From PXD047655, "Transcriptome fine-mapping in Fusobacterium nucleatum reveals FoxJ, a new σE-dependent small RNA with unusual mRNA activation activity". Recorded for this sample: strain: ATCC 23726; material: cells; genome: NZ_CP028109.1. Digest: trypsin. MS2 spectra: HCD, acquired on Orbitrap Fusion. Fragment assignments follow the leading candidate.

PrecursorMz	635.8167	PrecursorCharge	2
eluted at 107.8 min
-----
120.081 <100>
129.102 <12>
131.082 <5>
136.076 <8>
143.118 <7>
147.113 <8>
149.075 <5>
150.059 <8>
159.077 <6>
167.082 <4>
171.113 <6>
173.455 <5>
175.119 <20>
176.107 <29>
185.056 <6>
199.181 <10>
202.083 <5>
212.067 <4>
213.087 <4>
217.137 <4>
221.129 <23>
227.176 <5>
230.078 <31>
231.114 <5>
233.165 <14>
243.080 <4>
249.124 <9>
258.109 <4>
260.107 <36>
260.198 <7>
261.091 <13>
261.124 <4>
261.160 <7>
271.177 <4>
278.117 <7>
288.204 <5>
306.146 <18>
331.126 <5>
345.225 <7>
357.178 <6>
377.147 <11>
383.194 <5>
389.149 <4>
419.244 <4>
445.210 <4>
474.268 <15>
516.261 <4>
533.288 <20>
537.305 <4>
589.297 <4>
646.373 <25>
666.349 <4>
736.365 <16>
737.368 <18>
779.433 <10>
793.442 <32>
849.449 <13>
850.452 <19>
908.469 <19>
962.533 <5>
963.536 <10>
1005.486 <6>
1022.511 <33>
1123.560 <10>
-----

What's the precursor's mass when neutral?
Computed: 1269.619 Da. Method: (m/z − 1.00728) × 2.

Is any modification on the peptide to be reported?
No, nothing to report.

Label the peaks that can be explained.
* 120.081 = immonium F
* 175.119 = y1
* 202.083 = int ND-CO
* 221.129 = a2
* 230.078 = int ND
* 231.114 = b2-H2O
* 233.165 = int FL-CO
* 249.124 = b2
* 261.160 = int FL
* 271.177 = y2-NH3
* 288.204 = y2
* 331.126 = int TND
* 377.147 = int NDF
* 419.244 = y3
* 516.261 = y4-NH3
* 533.288 = y4
* 646.373 = y5
* 793.442 = y6
* 908.469 = y7
* 1005.486 = y8-NH3
* 1022.511 = y8
* 1123.560 = y9

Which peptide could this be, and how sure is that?
FTNDFLNMIR
How sure: 0.99
Alternatives: none in contention
Likely interfering peptide: SAFLIFDEGIR (2+, m/z 634.34): b2 159.077, b3 306.146, y3 345.225, y4 474.268, y5 589.297, y6 736.365, y7 849.449, y8 962.533